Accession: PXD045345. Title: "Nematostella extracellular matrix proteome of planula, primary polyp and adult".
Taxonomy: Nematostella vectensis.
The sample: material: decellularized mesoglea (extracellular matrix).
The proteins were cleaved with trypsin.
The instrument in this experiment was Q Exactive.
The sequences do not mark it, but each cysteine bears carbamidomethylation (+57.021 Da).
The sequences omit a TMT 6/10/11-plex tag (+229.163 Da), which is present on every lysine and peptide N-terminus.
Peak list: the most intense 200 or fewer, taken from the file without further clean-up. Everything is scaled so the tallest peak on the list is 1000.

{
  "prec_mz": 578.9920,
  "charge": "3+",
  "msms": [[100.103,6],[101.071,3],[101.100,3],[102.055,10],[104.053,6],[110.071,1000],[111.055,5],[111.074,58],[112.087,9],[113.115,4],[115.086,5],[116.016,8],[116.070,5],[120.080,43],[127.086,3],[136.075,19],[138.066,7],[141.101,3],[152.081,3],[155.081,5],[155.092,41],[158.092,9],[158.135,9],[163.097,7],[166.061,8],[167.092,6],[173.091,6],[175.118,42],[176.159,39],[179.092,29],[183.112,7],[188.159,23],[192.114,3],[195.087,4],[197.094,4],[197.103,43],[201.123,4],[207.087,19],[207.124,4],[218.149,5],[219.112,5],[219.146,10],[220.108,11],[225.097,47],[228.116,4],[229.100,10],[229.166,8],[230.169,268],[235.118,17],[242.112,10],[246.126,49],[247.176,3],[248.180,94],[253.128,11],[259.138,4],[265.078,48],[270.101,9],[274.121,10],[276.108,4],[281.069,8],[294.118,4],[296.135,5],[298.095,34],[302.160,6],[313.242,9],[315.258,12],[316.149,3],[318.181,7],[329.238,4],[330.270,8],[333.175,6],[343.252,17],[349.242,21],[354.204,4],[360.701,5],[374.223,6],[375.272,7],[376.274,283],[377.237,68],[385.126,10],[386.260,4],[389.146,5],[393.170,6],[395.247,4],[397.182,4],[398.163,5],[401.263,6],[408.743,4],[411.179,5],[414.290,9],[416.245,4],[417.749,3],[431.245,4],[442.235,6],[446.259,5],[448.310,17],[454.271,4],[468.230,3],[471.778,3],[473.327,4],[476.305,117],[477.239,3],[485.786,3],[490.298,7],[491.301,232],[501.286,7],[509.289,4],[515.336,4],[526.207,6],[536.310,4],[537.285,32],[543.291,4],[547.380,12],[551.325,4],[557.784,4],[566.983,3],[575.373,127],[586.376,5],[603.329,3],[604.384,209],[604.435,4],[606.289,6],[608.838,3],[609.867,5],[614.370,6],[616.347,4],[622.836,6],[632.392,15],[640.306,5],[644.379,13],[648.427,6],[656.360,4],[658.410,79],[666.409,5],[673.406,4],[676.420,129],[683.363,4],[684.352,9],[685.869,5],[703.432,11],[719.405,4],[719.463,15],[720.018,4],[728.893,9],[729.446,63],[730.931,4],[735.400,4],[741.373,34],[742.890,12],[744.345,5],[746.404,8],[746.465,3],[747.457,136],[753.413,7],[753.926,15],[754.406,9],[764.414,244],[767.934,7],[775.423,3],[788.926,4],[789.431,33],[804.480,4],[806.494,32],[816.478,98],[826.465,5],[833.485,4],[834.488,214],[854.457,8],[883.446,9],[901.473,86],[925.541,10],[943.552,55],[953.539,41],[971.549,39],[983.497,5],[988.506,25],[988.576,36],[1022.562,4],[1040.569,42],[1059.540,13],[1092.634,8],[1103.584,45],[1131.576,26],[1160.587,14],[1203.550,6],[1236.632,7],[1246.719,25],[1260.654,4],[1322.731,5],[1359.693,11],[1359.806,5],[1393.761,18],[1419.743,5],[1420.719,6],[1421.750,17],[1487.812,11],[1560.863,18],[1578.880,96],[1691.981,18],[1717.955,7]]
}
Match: FVVTASHCIDK (99%)
Formula: C72[13C]8H129N17[15N]2O21S | Calculated mass: 1733.9540 Da | Precursor mass error: +0.1 ppm | Intensity explained: 74% | Bonds covered: 10 of 10 | Source protein: Peptidase S1 domain-containing protein (NEMVEDRAFT_v1g151670, A7T9U3) | Residues: 42-52 | Residues the ladder does not order: none
Interpreted peaks: 376.274 is y1+ | 491.301 is y2+ | 604.384 is y3+ | 764.414 is y4+ | 901.473 is y5+ | 988.506 is y6+ | 1059.540 is y7+ | 1160.587 is y8+ | 377.237 is b1+ | 476.305 is b2+ | 575.373 is b3+ | 676.420 is b4+ | 747.457 is b5+ | 834.488 is b6+ | 971.549 is b7+ | 1131.576 is b8+ | 622.836 is b9++ | 1359.693 is b10+ | 586.376 is y3-H2O+ | 746.404 is y4-H2O+ | 442.235 is y5-H2O++ | 658.410 is b4-H2O+ | 729.446 is b5-H2O+ | 816.478 is b6-H2O+ | 953.539 is b7-H2O+ | 349.242 is a1+ | 448.310 is a2+ | 547.380 is a3+ | 648.427 is a4+ | 719.463 is a5+ | 806.494 is a6+ | 943.552 is a7+ | 1103.584 is a8+ | 155.081 is internal TA-H2O | 173.091 is internal TA | 183.112 is internal VT-H2O | 197.103 is internal SH-CO | 201.123 is internal VT | 207.087 is internal SH-H2O | 225.097 is internal SH | 246.126 is internal CI-CO | 270.101 is internal HC-CO | 274.121 is internal CI | 296.135 is internal ASH | 298.095 is internal HC | 385.126 is internal SHC | 389.146 is internal CID | 397.182 is internal TASH | 411.179 is internal HCI | 526.207 is internal HCID | 110.071 is imm(H) | 120.080 is imm(F) | 230.169 is whole tag | 111.074 is imm(H) M+1